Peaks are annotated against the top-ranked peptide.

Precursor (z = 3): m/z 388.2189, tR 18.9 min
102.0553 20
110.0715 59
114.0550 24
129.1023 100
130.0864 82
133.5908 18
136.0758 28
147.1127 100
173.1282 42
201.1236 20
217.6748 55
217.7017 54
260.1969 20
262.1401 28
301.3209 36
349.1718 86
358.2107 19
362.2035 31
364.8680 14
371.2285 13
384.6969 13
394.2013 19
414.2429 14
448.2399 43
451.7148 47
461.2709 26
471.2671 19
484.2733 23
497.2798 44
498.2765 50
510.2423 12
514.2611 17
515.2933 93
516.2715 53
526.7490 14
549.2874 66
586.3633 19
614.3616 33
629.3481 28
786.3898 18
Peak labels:
y1 147.1127
y2 262.1401
y3 349.1718
y4 448.2399
y5 549.2874
b4 414.2429
b5 515.2933
b6 614.3616
b7^2 358.2107
y1-H2O 129.1023
y1-NH3 130.0864
b5-H2O 497.2798
a6 586.3633
internal-TV-CO 173.1282
internal-TV 201.1236
Peptide candidates: {"VRSATVTVSDK": "99%"}
Theoretical neutral mass: 1161.6354 Da; Mass error: -0.4 ppm; Matched intensity: 53%; Protein: Type II inositol 1,4,5-trisphosphate 5-phosphatase (Inpp5b, Q8K337); Position in protein: 302-312; Protein's organism: Mus musculus; Stretches of unproven order: V1-A4

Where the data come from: Source species: Mus musculus. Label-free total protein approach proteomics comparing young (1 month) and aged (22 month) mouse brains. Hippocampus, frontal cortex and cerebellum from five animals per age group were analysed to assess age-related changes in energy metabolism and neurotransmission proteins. Sample details: strain: C57BL/10J; extract: SDS lysate, MED FASP LysC and trypsin digest. enzyme=trypsin. MS instrument: Q Exactive HF | fragmentation: HCD.